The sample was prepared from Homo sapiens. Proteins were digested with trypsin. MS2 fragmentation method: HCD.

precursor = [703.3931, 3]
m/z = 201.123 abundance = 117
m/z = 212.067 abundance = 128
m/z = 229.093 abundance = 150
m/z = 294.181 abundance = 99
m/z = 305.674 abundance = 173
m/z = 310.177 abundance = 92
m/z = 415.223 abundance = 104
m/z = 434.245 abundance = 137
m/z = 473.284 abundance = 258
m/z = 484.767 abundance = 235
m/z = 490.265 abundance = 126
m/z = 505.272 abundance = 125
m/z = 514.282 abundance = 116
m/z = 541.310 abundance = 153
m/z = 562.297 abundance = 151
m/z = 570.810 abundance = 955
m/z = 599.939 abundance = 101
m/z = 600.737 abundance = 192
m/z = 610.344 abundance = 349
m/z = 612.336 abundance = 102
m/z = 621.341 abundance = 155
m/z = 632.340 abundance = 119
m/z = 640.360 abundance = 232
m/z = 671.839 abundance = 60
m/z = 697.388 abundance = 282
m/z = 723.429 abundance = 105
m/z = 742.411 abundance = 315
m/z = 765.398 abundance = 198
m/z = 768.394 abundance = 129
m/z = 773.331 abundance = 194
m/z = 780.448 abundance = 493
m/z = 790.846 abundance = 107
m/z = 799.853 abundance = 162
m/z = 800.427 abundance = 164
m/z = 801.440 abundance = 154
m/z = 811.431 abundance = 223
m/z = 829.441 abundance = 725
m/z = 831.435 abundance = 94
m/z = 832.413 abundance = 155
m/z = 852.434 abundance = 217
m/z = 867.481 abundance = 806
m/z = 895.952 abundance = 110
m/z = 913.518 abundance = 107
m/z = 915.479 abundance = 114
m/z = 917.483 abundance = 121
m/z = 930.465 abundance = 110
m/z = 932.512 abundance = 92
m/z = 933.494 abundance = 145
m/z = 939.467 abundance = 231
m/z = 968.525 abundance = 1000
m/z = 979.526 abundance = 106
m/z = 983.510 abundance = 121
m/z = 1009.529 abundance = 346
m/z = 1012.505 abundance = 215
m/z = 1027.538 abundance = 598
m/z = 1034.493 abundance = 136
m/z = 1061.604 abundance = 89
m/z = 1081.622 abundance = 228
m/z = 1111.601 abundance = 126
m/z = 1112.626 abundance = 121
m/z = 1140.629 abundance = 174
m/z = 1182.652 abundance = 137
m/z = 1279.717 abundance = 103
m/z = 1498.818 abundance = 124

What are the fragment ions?
201.123 [LS internal], 305.674 [y5²⁺], 415.223 [b7²⁺], 434.245 [y8²⁺], 473.284 [y4], 484.767 [y9²⁺], 505.272 [b9-H2O²⁺], 541.310 [y10²⁺], 562.297 [b10-NH3²⁺], 610.344 [y5], 612.336 [b11-H2O²⁺], 621.341 [b11²⁺], 640.360 [y12²⁺], 697.388 [parent-H2O³⁺], 723.429 [y6], 742.411 [b6], 780.448 [y7], 811.431 [b7-H2O], 829.441 [b7], 867.481 [y8], 968.525 [y9], 1009.529 [b9-H2O], 1027.538 [b9], 1081.622 [y10], 1112.626 [a10], 1140.629 [b10], 1182.652 [y11], 1279.717 [y12], 1498.818 [b14]

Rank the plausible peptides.
LREQ[+0.9840]TLSPTITSGLHNIAR
Estimated confidence: very strong, 99%

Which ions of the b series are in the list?
b6, b7, b9, b10, b11 and b14.

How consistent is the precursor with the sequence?
Expected m/z 703.3868; deviation +9.0 ppm.

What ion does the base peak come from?
The ion observed at m/z 968.525 is y9. It represents the last 9 residues (TSGLHNIAR), charge 1+.

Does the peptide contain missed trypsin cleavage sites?
The peptide has 1, after R2.